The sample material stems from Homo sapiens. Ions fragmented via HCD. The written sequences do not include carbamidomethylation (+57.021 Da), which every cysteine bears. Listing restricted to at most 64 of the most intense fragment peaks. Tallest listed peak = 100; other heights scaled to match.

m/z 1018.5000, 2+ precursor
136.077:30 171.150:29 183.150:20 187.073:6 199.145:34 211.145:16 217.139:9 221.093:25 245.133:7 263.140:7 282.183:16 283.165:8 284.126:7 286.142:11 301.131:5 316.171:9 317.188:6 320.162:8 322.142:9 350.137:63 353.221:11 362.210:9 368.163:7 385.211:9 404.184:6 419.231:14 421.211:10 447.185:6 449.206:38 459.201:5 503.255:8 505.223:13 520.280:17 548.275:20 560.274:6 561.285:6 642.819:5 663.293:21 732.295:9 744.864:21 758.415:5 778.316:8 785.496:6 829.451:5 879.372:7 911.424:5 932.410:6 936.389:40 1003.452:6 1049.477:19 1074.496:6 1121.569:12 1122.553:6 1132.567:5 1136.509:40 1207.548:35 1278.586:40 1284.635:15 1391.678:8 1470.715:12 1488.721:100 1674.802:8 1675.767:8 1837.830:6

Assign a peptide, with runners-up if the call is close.
* VVYGEPIAASLGTDGTHYW (99%)

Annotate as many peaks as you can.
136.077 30 immonium Y
171.150 29 a2
183.150 20 int PI-CO
187.073 6 int GE
199.145 34 b2
211.145 16 int PI
217.139 9 unassigned
221.093 25 int YG
245.133 7 unassigned
263.140 7 int VY
282.183 16 int PIA
283.165 8 unassigned
284.126 7 int GEP
286.142 11 unassigned
301.131 5 int HY
316.171 9 unassigned
317.188 6 unassigned
320.162 8 int VYG
322.142 9 unassigned
350.137 63 int YGE
353.221 11 int PIAA
362.210 9 b3
368.163 7 y2
385.211 9 unassigned
404.184 6 unassigned
419.231 14 b4
421.211 10 unassigned
447.185 6 unassigned
449.206 38 int VYGE
459.201 5 int GTHY
503.255 8 unassigned
505.223 13 y3
520.280 17 a5
548.275 20 b5
560.274 6 unassigned
561.285 6 unassigned
642.819 5 unassigned
663.293 21 y5
732.295 9 unassigned
744.864 21 y14++
758.415 5 b7
778.316 8 y6
785.496 6 unassigned
829.451 5 b8
879.372 7 y7
911.424 5 unassigned
932.410 6 unassigned
936.389 40 y8
1003.452 6 unassigned
1049.477 19 y9
1074.496 6 unassigned
1121.569 12 unassigned
1122.553 6 unassigned
1132.567 5 unassigned
1136.509 40 y10
1207.548 35 y11
1278.586 40 y12
1284.635 15 unassigned
1391.678 8 y13
1470.715 12 y14-H2O
1488.721 100 y14
1674.802 8 y16
1675.767 8 unassigned
1837.830 6 unassigned

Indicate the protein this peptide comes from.
Dihydropyrimidinase (DPYS, Q14117), residues 267 to 285.

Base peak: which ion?
m/z 1488.721 represents y14, namely the last 14 residues (PIAASLGTDGTHYW), charge 1+.

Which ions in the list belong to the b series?
b2, b3, b4, b5, b7 and b8.